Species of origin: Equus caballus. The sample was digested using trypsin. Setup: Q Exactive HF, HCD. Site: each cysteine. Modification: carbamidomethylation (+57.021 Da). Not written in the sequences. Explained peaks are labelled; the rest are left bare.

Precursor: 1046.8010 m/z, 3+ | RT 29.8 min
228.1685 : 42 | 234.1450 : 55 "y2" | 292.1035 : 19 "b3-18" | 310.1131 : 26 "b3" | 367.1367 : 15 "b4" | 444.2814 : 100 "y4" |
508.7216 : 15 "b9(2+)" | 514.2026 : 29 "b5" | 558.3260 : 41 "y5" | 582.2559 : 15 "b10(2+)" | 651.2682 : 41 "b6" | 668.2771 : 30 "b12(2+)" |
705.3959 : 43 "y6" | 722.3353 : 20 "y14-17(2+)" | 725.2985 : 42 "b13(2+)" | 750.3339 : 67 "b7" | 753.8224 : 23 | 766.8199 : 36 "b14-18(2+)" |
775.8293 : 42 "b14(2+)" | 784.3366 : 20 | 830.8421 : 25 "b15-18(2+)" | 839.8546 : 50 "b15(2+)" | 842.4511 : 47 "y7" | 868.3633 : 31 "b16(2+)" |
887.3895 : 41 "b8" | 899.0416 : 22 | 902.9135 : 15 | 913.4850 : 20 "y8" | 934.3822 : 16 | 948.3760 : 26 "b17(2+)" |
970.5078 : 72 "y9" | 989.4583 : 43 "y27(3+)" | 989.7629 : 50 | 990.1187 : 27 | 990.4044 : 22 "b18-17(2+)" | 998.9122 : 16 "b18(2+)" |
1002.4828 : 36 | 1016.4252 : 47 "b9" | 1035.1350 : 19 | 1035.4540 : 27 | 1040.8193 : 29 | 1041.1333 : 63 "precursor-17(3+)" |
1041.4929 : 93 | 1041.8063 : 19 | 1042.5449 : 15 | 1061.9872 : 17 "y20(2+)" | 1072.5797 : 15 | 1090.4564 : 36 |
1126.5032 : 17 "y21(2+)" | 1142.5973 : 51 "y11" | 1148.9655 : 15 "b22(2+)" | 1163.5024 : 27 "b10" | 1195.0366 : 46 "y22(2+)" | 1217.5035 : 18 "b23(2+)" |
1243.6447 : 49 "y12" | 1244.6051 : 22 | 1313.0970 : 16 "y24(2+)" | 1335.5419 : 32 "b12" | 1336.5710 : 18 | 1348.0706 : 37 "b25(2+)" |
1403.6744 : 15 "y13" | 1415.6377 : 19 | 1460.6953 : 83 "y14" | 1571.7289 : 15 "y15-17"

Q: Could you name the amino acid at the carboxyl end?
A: K, lysine.

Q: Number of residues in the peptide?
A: Residues: 29.

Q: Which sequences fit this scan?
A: GDHGFHVHEFGDNTQGCTTAGAHFNPLSK
ID confidence: very high, 99%